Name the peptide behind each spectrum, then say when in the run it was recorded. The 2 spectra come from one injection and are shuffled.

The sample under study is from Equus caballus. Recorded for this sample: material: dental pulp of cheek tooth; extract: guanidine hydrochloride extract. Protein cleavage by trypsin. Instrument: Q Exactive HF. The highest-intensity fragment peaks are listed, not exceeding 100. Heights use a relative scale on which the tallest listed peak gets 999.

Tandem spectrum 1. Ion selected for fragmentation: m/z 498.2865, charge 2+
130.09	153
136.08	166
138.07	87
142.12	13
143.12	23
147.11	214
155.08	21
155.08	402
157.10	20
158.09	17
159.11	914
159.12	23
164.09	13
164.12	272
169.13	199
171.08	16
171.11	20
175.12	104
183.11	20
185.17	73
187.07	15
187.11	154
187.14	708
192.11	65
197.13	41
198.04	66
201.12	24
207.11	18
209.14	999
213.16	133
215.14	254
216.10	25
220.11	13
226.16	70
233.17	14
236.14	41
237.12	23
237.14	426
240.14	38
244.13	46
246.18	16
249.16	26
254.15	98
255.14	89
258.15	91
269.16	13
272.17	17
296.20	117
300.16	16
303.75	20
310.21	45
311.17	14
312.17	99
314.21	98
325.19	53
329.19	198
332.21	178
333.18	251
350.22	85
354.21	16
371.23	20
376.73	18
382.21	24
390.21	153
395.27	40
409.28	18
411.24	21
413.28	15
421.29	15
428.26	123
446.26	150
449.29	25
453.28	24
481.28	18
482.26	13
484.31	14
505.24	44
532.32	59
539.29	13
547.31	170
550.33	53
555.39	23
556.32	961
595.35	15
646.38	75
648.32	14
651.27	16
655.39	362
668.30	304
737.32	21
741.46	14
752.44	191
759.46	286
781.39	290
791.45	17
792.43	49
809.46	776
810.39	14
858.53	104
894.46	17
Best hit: SVGPVGAVGPR (confidence 99%)
Annotated peaks: y1-NH3 at 158.09, a2 at 159.11, y1 at 175.12, b2 at 187.11, b3 at 244.13, int. VGP at 254.15, y2-NH3 at 255.14, y2 at 272.17, int. GPVG at 311.17, y3-NH3 at 312.17, int. PVGA at 325.19, y3 at 329.19, y8 2+ at 376.73, y4-NH3 at 411.24, y4 at 428.26, int. PVGAVG at 481.28, y6-NH3 at 539.29, y6 at 556.32, y7 at 655.39, y8 at 752.44, y9-NH3 at 792.43, y9 at 809.46
Eluted at 31.6 min

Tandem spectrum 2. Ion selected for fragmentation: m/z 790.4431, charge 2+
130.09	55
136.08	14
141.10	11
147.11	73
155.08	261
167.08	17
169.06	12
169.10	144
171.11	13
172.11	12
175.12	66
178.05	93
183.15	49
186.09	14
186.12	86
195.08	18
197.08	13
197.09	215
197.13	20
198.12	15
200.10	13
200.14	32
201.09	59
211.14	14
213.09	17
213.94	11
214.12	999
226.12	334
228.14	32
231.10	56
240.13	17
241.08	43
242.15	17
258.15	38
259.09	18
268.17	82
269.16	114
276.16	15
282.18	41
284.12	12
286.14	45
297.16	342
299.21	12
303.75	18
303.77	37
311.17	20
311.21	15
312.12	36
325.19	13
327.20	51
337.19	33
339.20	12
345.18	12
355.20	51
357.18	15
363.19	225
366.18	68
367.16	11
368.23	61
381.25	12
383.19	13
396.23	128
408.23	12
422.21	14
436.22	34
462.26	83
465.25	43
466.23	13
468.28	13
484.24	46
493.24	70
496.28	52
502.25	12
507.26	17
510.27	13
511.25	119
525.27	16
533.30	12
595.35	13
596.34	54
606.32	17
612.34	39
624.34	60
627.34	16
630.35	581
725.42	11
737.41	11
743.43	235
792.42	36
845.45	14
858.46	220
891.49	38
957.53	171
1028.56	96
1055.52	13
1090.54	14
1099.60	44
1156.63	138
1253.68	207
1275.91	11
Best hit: VNLPGAAVDLPAVSEK (confidence 99%)
Annotated peaks: y1-NH3 at 130.09, int. PA-CO at 141.10, y1 at 147.11, int. PG at 155.08, int. PA at 169.10, int. AV at 171.11, int. LP-CO at 183.15, a2 at 186.12, b2-NH3 at 197.09, int. GAA at 200.10, int. NL-CO at 200.14, int. LP at 211.14, b2 at 214.12, int. PGA at 226.12, int. NL at 228.14, int. AAV at 242.15, y2-H2O at 258.15, int. LPG at 268.17, y2 at 276.16, int. LPA at 282.18, int. AVD at 286.14, int. PGAA at 297.16, a3 at 299.21, int. NLP at 325.19, b3 at 327.20, int. LPGA at 339.20, y3-H2O at 345.18, int. PAVS at 355.20, int. AAVD at 357.18, y3 at 363.19, int. LPAV at 381.25, int. PGAAV at 396.23, y4 at 462.26, int. PAVSE at 484.24, int. PGAAVD at 511.25, y5 at 533.30, b7-NH3 at 606.32, y6-H2O at 612.34, y13 2+ at 627.34, y6 at 630.35, y7-H2O at 725.42, y7 at 743.43, y8 at 858.46, y9 at 957.53, y10 at 1028.56, y11 at 1099.60, y12 at 1156.63, y13 at 1253.68
Eluted at 54.6 min